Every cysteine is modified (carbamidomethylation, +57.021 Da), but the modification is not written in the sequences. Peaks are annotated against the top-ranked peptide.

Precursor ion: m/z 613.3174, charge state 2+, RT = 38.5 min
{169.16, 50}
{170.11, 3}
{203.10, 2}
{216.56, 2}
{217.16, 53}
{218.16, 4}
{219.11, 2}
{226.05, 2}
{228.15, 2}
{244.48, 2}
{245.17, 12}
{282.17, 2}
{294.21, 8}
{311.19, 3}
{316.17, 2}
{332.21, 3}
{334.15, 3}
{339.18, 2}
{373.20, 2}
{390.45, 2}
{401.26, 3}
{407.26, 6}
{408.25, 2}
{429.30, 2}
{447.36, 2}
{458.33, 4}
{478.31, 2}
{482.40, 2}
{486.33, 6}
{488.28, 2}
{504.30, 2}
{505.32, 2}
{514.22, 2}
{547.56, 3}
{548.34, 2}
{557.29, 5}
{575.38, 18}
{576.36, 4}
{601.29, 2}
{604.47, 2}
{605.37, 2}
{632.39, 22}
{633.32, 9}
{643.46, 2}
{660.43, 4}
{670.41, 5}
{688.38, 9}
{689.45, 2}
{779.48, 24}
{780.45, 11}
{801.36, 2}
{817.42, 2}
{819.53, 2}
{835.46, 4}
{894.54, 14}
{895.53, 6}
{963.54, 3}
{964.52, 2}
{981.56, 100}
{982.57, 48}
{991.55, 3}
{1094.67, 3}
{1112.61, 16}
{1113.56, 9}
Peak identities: y(2) = 294.21 | y(3) = 407.26 | y(4) = 478.31 | y(5) = 575.38 | y(6) = 632.39 | y(7) = 779.48 | y(8) = 894.54 | y(9) = 981.56 | y(10) = 1112.61 | b(2) = 245.17 | b(3) = 332.21 | b(4) = 447.36 | y(9)-H2O = 963.54 | y(10)-H2O = 1094.67 | b(2)-NH3 = 228.15 | b(4)-H2O = 429.30 | b(8)-H2O = 801.36 | a(2) = 217.16 | precursor-H2O^2 = 604.47 | y(3)+i = 408.25 | y(7)+i = 780.45 | y(8)+i = 895.53 | y(9)+i = 982.57 | y(10)+i = 1113.56
Candidates, best first:
1. LMSDFGPALFK, probability 0.99
Modifications: none
Chemical formula: C58H88N12O15S
Theoretical neutral mass: 1224.6213 Da
Error: -0.8 ppm
Intensity explained: 69%
Bonds covered: 9 of 10
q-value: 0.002
Specificity: one end was not made by the enzyme
Residues the ladder does not order: F10-K11

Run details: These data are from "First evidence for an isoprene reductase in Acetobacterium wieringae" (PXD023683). Cleaved with trypsin. Note that the data were acquired on Orbitrap Fusion Lumos with HCD fragmentation. Fragment tolerance: 0.5 m/z.